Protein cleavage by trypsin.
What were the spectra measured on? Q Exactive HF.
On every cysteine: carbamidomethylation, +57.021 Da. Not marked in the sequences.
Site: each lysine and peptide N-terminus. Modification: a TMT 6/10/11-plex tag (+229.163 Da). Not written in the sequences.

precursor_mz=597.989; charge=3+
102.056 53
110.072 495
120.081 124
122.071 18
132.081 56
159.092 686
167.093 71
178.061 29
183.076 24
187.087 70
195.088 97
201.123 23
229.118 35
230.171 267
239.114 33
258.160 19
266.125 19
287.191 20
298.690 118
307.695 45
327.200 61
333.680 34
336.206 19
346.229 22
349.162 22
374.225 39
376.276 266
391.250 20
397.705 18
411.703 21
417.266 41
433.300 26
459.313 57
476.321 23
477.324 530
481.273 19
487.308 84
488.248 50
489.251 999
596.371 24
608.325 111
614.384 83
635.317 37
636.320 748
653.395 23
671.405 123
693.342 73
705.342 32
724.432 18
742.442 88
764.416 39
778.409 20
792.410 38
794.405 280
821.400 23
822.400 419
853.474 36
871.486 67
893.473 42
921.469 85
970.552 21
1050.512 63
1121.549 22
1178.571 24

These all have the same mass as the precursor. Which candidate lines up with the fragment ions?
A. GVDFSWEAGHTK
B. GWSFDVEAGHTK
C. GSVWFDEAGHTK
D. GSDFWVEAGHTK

Which one? D, GSDFWVEAGHTK. Tally of matched b and y ions: 13 for A, 15 for B, 14 for C and 18 for D.

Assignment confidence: high
Explained peaks: imm. E at 102.06 | imm. H at 110.07 | imm. F at 120.08 | imm. W at 159.09 | int. GH-CO at 167.09 | int. GH at 195.09 | int. VE-CO at 201.12 | int. VE at 229.12 | tag ion at 230.17 | int. HT at 239.11 | int. AGH at 266.13 | b1 at 287.19 | y3-H2O^2 at 298.69 | y3^2 at 307.70 | y4-H2O^2 at 327.20 | y4^2 at 336.21 | a2 at 346.23 | b2 at 374.23 | y1 at 376.28 | y2-H2O at 459.31 | y2 at 477.32 | b3 at 489.25 | y3-H2O at 596.37 | a4 at 608.33 | y3 at 614.38 | b4 at 636.32 | y4-H2O at 653.40 | y4 at 671.41 | y5-H2O at 724.43 | y5 at 742.44 | a5 at 794.41 | b5 at 822.40 | y6-H2O at 853.47 | y6 at 871.49 | a6 at 893.47 | b6 at 921.47 | y7 at 970.55 | b7 at 1050.51 | b8 at 1121.55 | b9 at 1178.57